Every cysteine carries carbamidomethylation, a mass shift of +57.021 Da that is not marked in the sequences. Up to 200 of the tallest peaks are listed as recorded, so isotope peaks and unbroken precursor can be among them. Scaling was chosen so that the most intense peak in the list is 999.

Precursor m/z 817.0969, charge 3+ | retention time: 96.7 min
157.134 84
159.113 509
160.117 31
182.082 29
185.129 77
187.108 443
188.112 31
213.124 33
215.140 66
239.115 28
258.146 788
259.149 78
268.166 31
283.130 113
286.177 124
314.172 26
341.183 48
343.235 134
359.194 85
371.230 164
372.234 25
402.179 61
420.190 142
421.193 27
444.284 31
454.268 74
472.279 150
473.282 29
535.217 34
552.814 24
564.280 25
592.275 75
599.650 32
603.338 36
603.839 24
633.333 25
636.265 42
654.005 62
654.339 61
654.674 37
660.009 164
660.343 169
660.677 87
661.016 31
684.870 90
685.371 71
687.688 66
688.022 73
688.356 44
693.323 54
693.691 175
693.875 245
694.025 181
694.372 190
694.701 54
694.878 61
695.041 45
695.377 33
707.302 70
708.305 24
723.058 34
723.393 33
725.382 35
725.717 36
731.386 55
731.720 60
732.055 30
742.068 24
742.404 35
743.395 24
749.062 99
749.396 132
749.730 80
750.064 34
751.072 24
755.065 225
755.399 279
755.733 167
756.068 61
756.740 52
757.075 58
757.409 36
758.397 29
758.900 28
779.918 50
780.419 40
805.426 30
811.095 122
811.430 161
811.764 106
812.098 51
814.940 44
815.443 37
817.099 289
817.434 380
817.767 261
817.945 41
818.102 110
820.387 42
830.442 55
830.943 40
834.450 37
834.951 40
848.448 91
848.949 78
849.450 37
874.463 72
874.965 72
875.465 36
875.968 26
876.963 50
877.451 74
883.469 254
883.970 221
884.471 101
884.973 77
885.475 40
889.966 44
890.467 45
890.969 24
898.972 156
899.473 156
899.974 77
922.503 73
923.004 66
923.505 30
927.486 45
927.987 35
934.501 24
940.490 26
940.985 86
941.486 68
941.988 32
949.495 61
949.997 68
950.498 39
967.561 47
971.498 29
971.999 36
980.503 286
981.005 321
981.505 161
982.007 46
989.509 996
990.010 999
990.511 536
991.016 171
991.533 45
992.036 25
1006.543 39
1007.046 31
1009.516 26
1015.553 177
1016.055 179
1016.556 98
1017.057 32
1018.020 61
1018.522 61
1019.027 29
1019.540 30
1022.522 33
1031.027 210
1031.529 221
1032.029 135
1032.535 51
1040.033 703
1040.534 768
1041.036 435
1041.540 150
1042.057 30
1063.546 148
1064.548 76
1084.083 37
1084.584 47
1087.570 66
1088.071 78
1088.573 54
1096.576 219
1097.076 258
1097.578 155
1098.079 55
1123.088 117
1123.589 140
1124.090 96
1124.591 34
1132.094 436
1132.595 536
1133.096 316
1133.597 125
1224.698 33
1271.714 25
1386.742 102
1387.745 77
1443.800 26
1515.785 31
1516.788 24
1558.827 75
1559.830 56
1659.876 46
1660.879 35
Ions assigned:
* 157.134 = internal AI-CO
* 159.113 = a(2)
* 160.117 = a(2) isotope
* 182.082 = y(1)
* 185.129 = internal AI
* 187.108 = b(2)
* 188.112 = b(2) isotope
* 215.140 = internal IT
* 239.115 = internal HT
* 258.146 = b(3)
* 259.149 = b(3) isotope
* 268.166 = internal AIT-H2O
* 283.130 = y(2)
* 286.177 = internal AIT
* 343.235 = a(4)
* 371.230 = b(4)
* 372.234 = b(4) isotope
* 402.179 = y(3)-H2O
* 420.190 = y(3)
* 421.193 = y(3) isotope
* 444.284 = a(5)
* 454.268 = b(5)-H2O
* 472.279 = b(5)
* 473.282 = b(5) isotope
* 535.217 = y(4)
* 592.275 = internal PDHLE
* 636.265 = y(5)
* 684.870 = y(12)-H2O++
* 685.371 = y(12)-H2O++ isotope
* 693.875 = y(12)++
* 694.372 = y(12)++ isotope
* 694.878 = y(12)++ 2nd isotope
* 695.377 = y(12)++ 3rd isotope
* 707.302 = y(6)
* 708.305 = y(6) isotope
* 731.386 = y(19)+++
* 731.720 = y(19)+++ isotope
* 732.055 = y(19)+++ 2nd isotope
* 755.065 = y(20)+++
* 755.399 = y(20)+++ isotope
* 755.733 = y(20)+++ 2nd isotope
* 756.068 = y(20)+++ 3rd isotope
* 758.397 = y(13)++
* 758.900 = y(13)++ isotope
* 811.095 = parent-H2O+++
* 811.430 = parent-H2O+++ isotope
* 811.764 = parent-H2O+++ 2nd isotope
* 812.098 = parent-H2O+++ 3rd isotope
* 814.940 = y(14)++
* 815.443 = y(14)++ isotope
* 817.099 = parent+++
* 817.434 = parent+++ isotope
* 817.767 = parent+++ 2nd isotope
* 818.102 = parent+++ 3rd isotope
* 820.387 = y(7)
* 874.463 = y(15)-H2O++
* 874.965 = y(15)-H2O++ isotope
* 875.465 = y(15)-H2O++ 2nd isotope
* 875.968 = y(15)-H2O++ 3rd isotope
* 883.469 = y(15)++
* 883.970 = y(15)++ isotope
* 884.471 = y(15)++ 2nd isotope
* 884.973 = y(15)++ 3rd isotope
* 934.501 = b(9)
* 940.985 = y(16)++
* 941.486 = y(16)++ isotope
* 941.988 = y(16)++ 2nd isotope
* 980.503 = y(17)-H2O++
* 981.005 = y(17)-H2O++ isotope
* 981.505 = y(17)-H2O++ 2nd isotope
* 982.007 = y(17)-H2O++ 3rd isotope
* 989.509 = y(17)++
* 990.010 = y(17)++ isotope
* 990.511 = y(17)++ 2nd isotope
* 991.016 = y(17)++ 3rd isotope
* 1006.543 = b(19)-H2O++
* 1007.046 = b(19)-H2O++ isotope
* 1015.553 = b(19)++
* 1016.055 = b(19)++ isotope
* 1016.556 = b(19)++ 2nd isotope
* 1017.057 = b(19)++ 3rd isotope
* 1031.027 = y(18)-H2O++
* 1031.529 = y(18)-H2O++ isotope
* 1032.029 = y(18)-H2O++ 2nd isotope
* 1032.535 = y(18)-H2O++ 3rd isotope
* 1040.033 = y(18)++
* 1040.534 = y(18)++ isotope
* 1041.036 = y(18)++ 2nd isotope
* 1041.540 = y(18)++ 3rd isotope
* 1063.546 = b(10)
* 1064.548 = b(10) isotope
* 1084.083 = b(20)++
* 1084.584 = b(20)++ isotope
* 1087.570 = y(19)-H2O++
* 1088.071 = y(19)-H2O++ isotope
* 1088.573 = y(19)-H2O++ 2nd isotope
* 1096.576 = y(19)++
* 1097.076 = y(19)++ isotope
* 1097.578 = y(19)++ 2nd isotope
* 1098.079 = y(19)++ 3rd isotope
* 1123.088 = y(20)-H2O++
* 1123.589 = y(20)-H2O++ isotope
* 1124.090 = y(20)-H2O++ 2nd isotope
* 1124.591 = y(20)-H2O++ 3rd isotope
* 1132.094 = y(20)++
* 1132.595 = y(20)++ isotope
* 1133.096 = y(20)++ 2nd isotope
* 1133.597 = y(20)++ 3rd isotope
* 1386.742 = y(12)
* 1387.745 = y(12) isotope
* 1515.785 = y(13)
* 1516.788 = y(13) isotope
Peptide call: SVAITPDHLEPRLSIIATDHTY, probability 99%
Elemental formula: C109H173N29O35
Theoretical neutral mass: 2448.2649 Da
Precursor error: +1.6 ppm
Bonds covered: 16 of 21
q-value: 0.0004
Taxon: Homo sapiens

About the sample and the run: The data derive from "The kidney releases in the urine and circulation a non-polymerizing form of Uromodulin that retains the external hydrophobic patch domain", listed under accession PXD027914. This one is from Homo sapiens. The sample: method: Orbitrap Fusion Lumos, chymotrypsin digest, EThcD. Peptides were produced with chymotrypsin as the protease. Fragmentation technique: HCD.